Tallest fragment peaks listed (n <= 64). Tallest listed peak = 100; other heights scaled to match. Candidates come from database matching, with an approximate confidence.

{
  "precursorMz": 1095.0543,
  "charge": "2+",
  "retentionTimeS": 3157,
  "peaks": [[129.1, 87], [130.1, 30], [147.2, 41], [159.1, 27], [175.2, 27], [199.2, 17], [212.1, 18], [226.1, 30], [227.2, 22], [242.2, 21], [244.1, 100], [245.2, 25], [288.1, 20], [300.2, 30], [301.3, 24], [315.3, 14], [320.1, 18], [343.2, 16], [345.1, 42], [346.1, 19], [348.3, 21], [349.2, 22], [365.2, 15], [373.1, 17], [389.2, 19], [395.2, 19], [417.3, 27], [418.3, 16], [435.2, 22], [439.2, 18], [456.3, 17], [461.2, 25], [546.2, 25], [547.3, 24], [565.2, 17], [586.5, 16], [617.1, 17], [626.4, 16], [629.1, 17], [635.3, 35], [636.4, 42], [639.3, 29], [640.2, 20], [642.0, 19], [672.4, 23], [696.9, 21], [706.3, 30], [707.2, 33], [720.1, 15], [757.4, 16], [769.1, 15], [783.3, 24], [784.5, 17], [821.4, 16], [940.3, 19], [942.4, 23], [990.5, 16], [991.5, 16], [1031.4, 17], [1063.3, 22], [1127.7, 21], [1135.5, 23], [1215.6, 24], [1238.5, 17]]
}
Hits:
1) LKGEM(+15.99)MDLQHGSLFLQTPK, 0.55
2) LKGEMM(+15.99)DLQHGSLFLQTPK, 0.40
The peaks do not settle the modification site.
Neutral mass: 2188.094 Da
Identified fragments (first sequence): 147.2 -> y1 | 244.1 -> y2 | 345.1 -> y3 | 586.5 -> y5 | 990.5 -> y9 | 1127.7 -> y10 | 242.2 -> b2 | 706.3 -> b6 | 821.4 -> b7 | 129.1 -> y1-H2O | 226.1 -> y2-H2O | 456.3 -> y4-NH3 | 1238.5 -> b11-H2O or y11-NH3

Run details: Organism(s): Homo sapiens. Experimental condition: run type: fraction series; strain: HCCLM3; material: cultured cells; health: hepatocellular carcinoma; medium: DMEM with 10% fetal bovine serum; extract: whole-cell lysate tryptic peptides, high-pH reversed-phase fractionated; fraction: 1. Proteolysis was carried out with trypsin. Which instrument and fragmentation? Q Exactive HF and HCD. Expect fragment mass errors of up to 0.5 m/z.